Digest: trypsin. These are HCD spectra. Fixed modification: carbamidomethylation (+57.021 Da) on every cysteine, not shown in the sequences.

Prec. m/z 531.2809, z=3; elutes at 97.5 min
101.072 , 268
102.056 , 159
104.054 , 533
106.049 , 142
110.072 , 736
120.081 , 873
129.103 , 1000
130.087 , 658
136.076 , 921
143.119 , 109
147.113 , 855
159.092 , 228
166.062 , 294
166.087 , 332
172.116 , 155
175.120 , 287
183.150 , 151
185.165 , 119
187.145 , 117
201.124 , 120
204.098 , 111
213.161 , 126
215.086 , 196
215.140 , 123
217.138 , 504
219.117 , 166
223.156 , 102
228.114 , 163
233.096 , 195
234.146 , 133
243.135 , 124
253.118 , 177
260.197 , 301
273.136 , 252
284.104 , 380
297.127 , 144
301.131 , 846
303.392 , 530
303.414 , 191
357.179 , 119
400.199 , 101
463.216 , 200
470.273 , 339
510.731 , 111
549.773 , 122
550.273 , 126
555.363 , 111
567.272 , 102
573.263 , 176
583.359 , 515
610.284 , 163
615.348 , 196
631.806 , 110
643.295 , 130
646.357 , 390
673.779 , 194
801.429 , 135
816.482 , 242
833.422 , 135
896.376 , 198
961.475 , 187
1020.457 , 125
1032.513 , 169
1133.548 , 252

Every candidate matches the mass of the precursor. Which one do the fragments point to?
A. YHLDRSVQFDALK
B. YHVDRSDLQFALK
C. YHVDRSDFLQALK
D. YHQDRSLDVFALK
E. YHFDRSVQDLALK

C fits best.

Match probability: 99%
Labelled peaks:
y1: 147.113
y2: 260.197
y11++: 646.357
b2: 301.131
b3: 400.199
b8: 1020.457
b8++: 510.731
b9: 1133.548
b9++: 567.272
y1-H2O: 129.103
y1-NH3: 130.087
a2: 273.136
Imm-Q: 101.072
Imm-H: 110.072
Imm-F: 120.081
Imm-Y: 136.076